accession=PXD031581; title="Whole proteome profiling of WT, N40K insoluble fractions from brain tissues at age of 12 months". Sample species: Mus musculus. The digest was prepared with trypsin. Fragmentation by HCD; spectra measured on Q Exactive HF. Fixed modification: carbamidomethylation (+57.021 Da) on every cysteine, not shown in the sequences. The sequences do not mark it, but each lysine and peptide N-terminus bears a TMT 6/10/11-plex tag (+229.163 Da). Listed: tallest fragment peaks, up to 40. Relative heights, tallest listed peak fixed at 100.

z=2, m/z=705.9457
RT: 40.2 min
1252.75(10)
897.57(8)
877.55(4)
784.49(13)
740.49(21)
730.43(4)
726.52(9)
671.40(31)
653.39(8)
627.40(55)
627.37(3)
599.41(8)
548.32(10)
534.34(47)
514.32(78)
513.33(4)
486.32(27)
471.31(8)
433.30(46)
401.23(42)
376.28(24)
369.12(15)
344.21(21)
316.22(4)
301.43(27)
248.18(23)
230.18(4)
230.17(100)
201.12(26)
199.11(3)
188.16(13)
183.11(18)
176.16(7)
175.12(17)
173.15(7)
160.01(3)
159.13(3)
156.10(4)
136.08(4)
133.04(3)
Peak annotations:
ion	m/z
whole tag	230.17
a1	316.22
b1	344.21
y1	376.28
b2	401.23
y2	433.30
a3	486.32
b3	514.32
y3	534.34
a4	599.41
b4	627.40
y4-H2O	653.39
y4	671.40
b5	740.49
y5	784.49
b6	877.55
y6	897.57
Best hit: NGLILHTGK
Confidence in the match: very strong
PTMs: only the fixed ones | Chemical formula: C58[13C]8H113N15[15N]2O16 | Intensity explained: 70% | Bond coverage: 8 of 8 | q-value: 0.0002 | Residues the ladder does not order: none